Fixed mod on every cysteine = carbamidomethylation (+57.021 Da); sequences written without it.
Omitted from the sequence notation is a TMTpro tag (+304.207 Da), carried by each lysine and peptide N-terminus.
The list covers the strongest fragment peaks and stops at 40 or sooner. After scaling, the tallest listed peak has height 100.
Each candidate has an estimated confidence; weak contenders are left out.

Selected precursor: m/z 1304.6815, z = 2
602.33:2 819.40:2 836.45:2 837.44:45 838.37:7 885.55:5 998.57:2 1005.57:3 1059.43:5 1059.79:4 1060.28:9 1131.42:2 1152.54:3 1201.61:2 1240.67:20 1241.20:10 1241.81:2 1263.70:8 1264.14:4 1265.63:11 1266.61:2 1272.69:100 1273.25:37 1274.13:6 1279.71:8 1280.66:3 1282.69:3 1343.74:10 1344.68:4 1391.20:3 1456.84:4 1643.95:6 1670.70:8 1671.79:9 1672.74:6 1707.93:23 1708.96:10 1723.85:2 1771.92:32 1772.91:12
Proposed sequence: TQTSDPAM[Oxidation]LPTM[Oxidation]IGLLAEAGVR, high
Formula: C105[13C]7H191N27[15N]2O37S2
Precursor mass error: -3.4 ppm
Taxon: Homo sapiens
Measured neutral mass: 2607.348 Da
Stretches of unproven order: T1-D5, P6-A7, P10-M12, G14-L16, A17-R22
Peaks accounted for:
602.33 2 y6
819.40 2 b5-H2O
836.45 2 n/a
837.44 45 b5
838.37 7 b5 M+1
885.55 5 y9
998.57 2 y10
1005.57 3 b7
1059.43 5 n/a
1059.79 4 n/a
1060.28 9 n/a
1131.42 2 n/a
1152.54 3 b8
1201.61 2 n/a
1240.67 20 n/a
1241.20 10 n/a
1241.81 2 n/a
1263.70 8 n/a
1264.14 4 n/a
1265.63 11 b9
1266.61 2 b9 M+1
1272.69 100 n/a
1273.25 37 n/a
1274.13 6 n/a
1279.71 8 n/a
1280.66 3 n/a
1282.69 3 n/a
1343.74 10 y13
1344.68 4 n/a
1391.20 3 n/a
1456.84 4 y14
1643.95 6 n/a
1670.70 8 n/a
1671.79 9 n/a
1672.74 6 n/a
1707.93 23 n/a
1708.96 10 n/a
1723.85 2 b13
1771.92 32 y17
1772.91 12 y17 M+1

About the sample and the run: Origin (species): Homo sapiens. Sample conditions: strain: Ramos; material: cells; extract: streptavidin enrichment of probe-labelled proteins (protein-directed ABPP); method: TMT multiplex, MS3, Orbitrap; multiplexed conditions: DMSO or competitors FWG-1A, FWG-1B, FWG-2A, FWG-2B (50 µM, 3 h) followed by alkyne probes FWG-3A, FWG-3B, FWG-4A, FWG-4B (10 µM, 1 h); fraction: 07. Peptides were generated by digestion with trypsin. Fragment ions were generated by CID. Low-resolution MS/MS; allow 0.5 m/z on fragment masses.